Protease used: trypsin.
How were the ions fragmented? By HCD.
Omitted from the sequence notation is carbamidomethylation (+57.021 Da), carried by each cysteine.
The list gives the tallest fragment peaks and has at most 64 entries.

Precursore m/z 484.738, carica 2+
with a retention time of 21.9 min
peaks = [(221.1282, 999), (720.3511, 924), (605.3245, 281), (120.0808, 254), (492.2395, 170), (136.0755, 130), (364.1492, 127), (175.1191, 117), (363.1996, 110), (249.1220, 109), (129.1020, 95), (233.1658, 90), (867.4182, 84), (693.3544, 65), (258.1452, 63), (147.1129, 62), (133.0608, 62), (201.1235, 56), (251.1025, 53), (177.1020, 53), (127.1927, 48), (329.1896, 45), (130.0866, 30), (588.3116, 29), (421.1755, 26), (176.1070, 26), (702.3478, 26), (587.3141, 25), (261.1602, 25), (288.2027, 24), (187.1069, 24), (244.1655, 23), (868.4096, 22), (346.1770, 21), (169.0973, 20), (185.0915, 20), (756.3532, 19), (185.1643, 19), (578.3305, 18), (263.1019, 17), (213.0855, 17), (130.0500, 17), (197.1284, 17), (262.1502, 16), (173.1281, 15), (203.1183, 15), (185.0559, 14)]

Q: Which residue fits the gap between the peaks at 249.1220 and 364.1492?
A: Gap of 115.0272 observed, consistent with residue mass 115.0269 for aspartate (D).

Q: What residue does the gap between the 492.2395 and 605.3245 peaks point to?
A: Gap 113.0850: leucine or isoleucine (L/I), residue mass 113.0841.

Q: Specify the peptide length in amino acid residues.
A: 8 residues.

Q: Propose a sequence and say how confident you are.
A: TFDLETSR
Probability: 99%

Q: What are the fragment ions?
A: 175.1191 [y1], 262.1502 [y2], 363.1996 [y3], 492.2395 [y4], 605.3245 [y5], 720.3511 [y6], 867.4182 [y7], 249.1220 [b2], 364.1492 [b3], 587.3141 [y5-H2O], 221.1282 [a2], 263.1019 [FD internal], 120.0808 [immonium F]

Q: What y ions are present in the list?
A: y1, y2, y3, y4, y5, y6 and y7.